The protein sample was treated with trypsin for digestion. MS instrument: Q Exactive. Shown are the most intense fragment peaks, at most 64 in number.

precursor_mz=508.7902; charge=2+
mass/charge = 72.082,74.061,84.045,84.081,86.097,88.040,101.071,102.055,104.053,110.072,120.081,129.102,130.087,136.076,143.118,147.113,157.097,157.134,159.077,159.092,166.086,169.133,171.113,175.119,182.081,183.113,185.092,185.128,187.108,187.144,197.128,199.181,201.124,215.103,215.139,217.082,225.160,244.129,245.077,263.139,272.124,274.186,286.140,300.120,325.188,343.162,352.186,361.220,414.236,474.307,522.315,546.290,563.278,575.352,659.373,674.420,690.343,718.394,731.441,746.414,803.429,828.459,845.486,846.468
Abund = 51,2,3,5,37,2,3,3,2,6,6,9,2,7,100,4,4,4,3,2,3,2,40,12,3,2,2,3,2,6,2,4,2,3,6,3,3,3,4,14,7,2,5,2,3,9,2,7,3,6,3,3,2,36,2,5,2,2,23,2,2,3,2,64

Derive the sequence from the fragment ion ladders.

The precursor ion at m/z 508.7902 carries charge 2+, so its neutral mass is 1015.566 Da.

y ladder as read from the C-terminus, with water plus a proton (19.018) as the base:
y1 175.119: +156.101 = R
y2 274.186: +99.067 = V
y3 361.220: +87.034 = S
y4 474.307: +113.087 = L/I
y5 575.352: +101.045 = T
y6 674.420: +99.068 = V
y7 731.441: +57.021 = G
y8 846.468: +115.027 = D
MH+ - last y ion: 170.11 = a gap that may be A + V, or G + L/I (this step gives no order)

b ions, from the N-terminus, starting at a proton (1.007):
b2 171.113: +170.106 = a gap that may be A + V, or G + L/I (this step gives no order)
b3 286.140: +115.027 = D
b4 343.162: +57.022 = G

From these steps alone: {170.106}DGVTLSVR. Read L as L or I.

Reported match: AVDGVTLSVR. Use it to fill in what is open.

170.106 = AV (calculated 170.106)
Peptide mass: 1015.566 Da (calculated).

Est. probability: 0.99
Ions assigned: {"175.119": "y1 +R", "274.186": "y2 +V", "361.220": "y3 +S", "474.307": "y4 +L", "575.352": "y5 +T", "674.420": "y6 +V", "731.441": "y7 +G", "846.468": "y8 +D", "171.113": "b2 +AV", "286.140": "b3 +D", "343.162": "b4 +G", "828.459": "y8-H2O", "143.118": "a2", "129.102": "int GV-CO", "157.097": "int GV", "183.113": "int VT-H2O", "187.108": "int SV", "187.144": "int TL-CO", "197.128": "int TL-H2O", "201.124": "int VT", "215.103": "int VD", "215.139": "int TL", "272.124": "int VDG", "72.082": "immonium V", "74.061": "immonium T", "86.097": "immonium L/I", "88.040": "immonium D"}